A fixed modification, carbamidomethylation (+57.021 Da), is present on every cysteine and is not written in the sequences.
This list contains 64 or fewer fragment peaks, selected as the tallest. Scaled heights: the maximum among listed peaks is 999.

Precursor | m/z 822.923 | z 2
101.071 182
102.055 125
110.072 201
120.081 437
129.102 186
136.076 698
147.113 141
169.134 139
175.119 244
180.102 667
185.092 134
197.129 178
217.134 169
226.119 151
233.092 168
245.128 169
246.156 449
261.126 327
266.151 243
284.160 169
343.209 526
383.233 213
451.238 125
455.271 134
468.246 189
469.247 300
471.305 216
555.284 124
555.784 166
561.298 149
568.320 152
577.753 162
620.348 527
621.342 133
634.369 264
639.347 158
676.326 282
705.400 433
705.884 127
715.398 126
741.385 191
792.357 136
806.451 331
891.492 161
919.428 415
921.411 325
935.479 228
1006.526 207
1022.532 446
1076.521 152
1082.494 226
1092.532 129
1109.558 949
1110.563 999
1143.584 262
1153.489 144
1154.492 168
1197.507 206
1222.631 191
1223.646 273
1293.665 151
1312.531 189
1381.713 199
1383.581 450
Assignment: YPQLHDYLPTLER (fair, 80%); else anything else (speculative, 20%)
Neutral mass: 1643.831 Da
Peak identities:
101.071 182 Q immonium
102.055 125 E immonium
110.072 201 H immonium
120.081 437 unassigned
129.102 186 unassigned
136.076 698 Y immonium
147.113 141 unassigned
169.134 139 unassigned
175.119 244 y1
180.102 667 unassigned
185.092 134 unassigned
197.129 178 unassigned
217.134 169 unassigned
226.119 151 unassigned
233.092 168 unassigned
245.128 169 unassigned
246.156 449 unassigned
261.126 327 b2
266.151 243 unassigned
284.160 169 unassigned
343.209 526 unassigned
383.233 213 unassigned
451.238 125 unassigned
455.271 134 unassigned
468.246 189 unassigned
469.247 300 unassigned
471.305 216 unassigned
555.284 124 b9-H2O++
555.784 166 b9-H2O++ isotope
561.298 149 unassigned
568.320 152 unassigned
577.753 162 unassigned
620.348 527 unassigned
621.342 133 unassigned
634.369 264 unassigned
639.347 158 unassigned
676.326 282 unassigned
705.400 433 unassigned
705.884 127 unassigned
715.398 126 unassigned
741.385 191 y12++
792.357 136 unassigned
806.451 331 unassigned
891.492 161 y7
919.428 415 unassigned
921.411 325 unassigned
935.479 228 unassigned
1006.526 207 y8
1022.532 446 unassigned
1076.521 152 unassigned
1082.494 226 unassigned
1092.532 129 unassigned
1109.558 949 b9-H2O
1110.563 999 b9-H2O isotope
1143.584 262 y9
1153.489 144 unassigned
1154.492 168 unassigned
1197.507 206 unassigned
1222.631 191 unassigned
1223.646 273 unassigned
1293.665 151 unassigned
1312.531 189 unassigned
1381.713 199 unassigned
1383.581 450 unassigned

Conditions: Protease for the digest: trypsin. Fragmentation mode: HCD.